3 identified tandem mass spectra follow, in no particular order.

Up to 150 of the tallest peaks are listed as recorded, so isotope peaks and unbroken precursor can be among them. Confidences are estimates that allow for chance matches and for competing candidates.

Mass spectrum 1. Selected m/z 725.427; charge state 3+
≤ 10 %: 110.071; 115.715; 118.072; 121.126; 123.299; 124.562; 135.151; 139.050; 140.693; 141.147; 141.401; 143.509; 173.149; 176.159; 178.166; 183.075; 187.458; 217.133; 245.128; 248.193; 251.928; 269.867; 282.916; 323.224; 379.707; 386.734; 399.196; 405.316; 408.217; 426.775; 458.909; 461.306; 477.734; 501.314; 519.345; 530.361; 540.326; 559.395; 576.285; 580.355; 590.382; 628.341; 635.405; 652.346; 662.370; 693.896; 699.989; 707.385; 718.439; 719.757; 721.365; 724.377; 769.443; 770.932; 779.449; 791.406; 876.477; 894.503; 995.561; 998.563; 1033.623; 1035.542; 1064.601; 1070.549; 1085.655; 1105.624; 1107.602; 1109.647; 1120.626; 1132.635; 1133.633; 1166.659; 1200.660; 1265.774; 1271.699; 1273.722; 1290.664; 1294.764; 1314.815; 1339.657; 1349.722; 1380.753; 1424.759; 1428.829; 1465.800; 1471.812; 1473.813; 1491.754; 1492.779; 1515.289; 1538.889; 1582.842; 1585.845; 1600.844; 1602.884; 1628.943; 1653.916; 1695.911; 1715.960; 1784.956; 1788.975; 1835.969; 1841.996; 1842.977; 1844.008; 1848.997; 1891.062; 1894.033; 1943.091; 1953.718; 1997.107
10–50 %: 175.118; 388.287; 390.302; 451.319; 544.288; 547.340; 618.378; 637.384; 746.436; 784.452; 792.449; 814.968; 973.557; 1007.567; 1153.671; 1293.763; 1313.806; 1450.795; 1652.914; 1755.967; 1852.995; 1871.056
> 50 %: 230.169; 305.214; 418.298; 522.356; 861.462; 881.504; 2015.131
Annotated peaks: 135.15 (reporter), 217.13 (int PF-CO), 245.13 (int PF), 305.21 (whole tag), 390.30 (a1), 418.30 (b1), 451.32 (y1), 519.35 (a2), 522.36 (y2), 530.36 (int K(+304.21)P), 547.34 (b2), 590.38 (a3), 618.38 (b3), 637.38 (y3), 718.44 (a4), 746.44 (b4), 769.44 (b8(2+)), 784.45 (y4), 861.46 (b5), 881.50 (y5), 1265.77 (a6), 1293.76 (b6), 1294.76 (b6+i), 1313.81 (y6), 1314.82 (y6+i), 1428.83 (y7), 1538.89 (y8-H2O), 1652.91 (b9), 1653.92 (b9+i)
Peptide call: (+304.21)-IEAQN(+0.98)K(+304.21)PFDAK(+304.21)
Conf.: firm, 99%
Mods: a TMTpro tag on the N-terminus, deamidation on N5, a TMTpro tag on K6 and a TMTpro tag on K11 | Bond coverage: 10 of 10

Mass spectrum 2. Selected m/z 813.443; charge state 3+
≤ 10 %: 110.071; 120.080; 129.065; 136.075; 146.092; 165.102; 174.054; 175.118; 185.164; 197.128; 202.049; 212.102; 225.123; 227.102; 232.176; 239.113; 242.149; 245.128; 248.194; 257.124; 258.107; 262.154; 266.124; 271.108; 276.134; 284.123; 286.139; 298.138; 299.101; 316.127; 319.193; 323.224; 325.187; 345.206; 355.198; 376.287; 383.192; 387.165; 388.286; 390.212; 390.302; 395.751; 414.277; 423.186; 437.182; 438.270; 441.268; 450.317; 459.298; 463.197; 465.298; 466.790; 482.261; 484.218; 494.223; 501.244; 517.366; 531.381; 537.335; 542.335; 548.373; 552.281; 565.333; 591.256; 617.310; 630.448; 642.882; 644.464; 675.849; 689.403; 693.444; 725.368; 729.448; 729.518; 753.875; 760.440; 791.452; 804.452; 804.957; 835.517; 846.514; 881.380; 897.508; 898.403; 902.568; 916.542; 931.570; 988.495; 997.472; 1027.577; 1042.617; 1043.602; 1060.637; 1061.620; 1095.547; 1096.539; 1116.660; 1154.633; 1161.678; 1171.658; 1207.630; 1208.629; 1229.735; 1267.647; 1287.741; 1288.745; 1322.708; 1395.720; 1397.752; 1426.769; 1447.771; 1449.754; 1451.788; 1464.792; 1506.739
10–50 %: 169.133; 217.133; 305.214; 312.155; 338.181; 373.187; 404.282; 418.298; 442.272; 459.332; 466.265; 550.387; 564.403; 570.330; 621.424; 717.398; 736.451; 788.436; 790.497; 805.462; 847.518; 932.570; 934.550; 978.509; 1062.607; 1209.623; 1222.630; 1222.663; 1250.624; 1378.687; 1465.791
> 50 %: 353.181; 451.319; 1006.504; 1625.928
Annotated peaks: 110.07 (imm(H)), 120.08 (imm(F)), 286.14 (int VDA), 305.21 (whole tag), 312.16 (int PVD), 325.19 (int QPV), 373.19 (int PFQ), 383.19 (int PVDA), 387.17 (int AW(+31.99)P), 414.28 (a1), 437.18 (int FAW(+31.99)), 442.27 (b1), 451.32 (y1), 463.20 (int W(+31.99)PF), 466.79 (y6(2+)), 482.26 (int PVDAV), 501.24 (int PFQQ), 542.34 (a2), 550.39 (y2), 552.28 (b6(2+)), 570.33 (b2), 591.26 (int W(+31.99)PFQ), 621.42 (y3), 689.40 (a3), 717.40 (b3), 736.45 (y4), 753.88 (b9(2+)), 760.44 (a4), 788.44 (b4), 835.52 (y5), 932.57 (y6), 978.51 (a5), 988.50 (b5-H2O), 1006.50 (b5), 1042.62 (y7-H2O), 1043.60 (y7-NH3), 1060.64 (y7), 1171.66 (y8-NH3), 1222.63 (a7), 1250.62 (b7), 1378.69 (b8), 1506.74 (b9)
Peptide call: (+304.21)-HQFAW(+31.99)PFQQPVDAVK(+304.21)
Conf.: good, 90%
Mods: a TMTpro tag on the N-terminus, dioxidation on W5 and a TMTpro tag on K15 | Bond coverage: 14 of 14 | Protein match: Bromodomain-containing protein 4 (Brd4, Q9ESU6)

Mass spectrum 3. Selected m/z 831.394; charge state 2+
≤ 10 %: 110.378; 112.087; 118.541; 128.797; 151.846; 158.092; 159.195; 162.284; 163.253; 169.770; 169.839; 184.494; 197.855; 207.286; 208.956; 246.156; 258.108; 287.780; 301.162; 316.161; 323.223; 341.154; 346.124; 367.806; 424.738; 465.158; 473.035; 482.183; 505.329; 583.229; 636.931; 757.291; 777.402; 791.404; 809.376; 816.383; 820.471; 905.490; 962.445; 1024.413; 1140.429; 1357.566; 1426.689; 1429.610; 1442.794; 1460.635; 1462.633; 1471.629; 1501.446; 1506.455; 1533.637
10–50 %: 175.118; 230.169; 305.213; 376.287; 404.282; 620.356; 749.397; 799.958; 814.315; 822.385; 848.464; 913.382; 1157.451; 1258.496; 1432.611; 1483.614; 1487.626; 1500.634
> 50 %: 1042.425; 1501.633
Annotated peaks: 112.09 (imm(R-NH3)), 158.09 (y1-NH3), 175.12 (y1), 246.16 (y2), 305.21 (whole tag), 316.16 (y3-NH3), 346.12 (int TN[+0.9840]E), 376.29 (a1), 404.28 (b1), 465.16 (y4-NH3), 482.18 (y4), 505.33 (b2), 583.23 (y5), 620.36 (b3), 749.40 (b4), 757.29 (y7), 814.32 (y8), 820.47 (a5), 822.39 (precursor-H2O(2+)), 848.46 (b5), 905.49 (b6), 913.38 (y9), 1024.41 (y10-H2O), 1042.43 (y10), 1140.43 (y11-NH3), 1157.45 (y11), 1258.50 (y12)
Peptide call: [+304.2071]-VTN[+0.9840]EVGSSTC[+45.9877]SAR
Conf.: good, 90%
Protein match: Titin (Ttn, A2ASS6)

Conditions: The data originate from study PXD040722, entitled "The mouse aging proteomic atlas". Sample species: Mus musculus. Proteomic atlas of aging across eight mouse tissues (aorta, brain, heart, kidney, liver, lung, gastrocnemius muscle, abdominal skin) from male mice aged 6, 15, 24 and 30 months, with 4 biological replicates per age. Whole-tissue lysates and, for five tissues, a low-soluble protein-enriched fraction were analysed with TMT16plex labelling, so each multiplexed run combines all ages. Proteins were subjected to digestion with trypsin. The mass spectrometer used for acquisition was Orbitrap Fusion Lumos.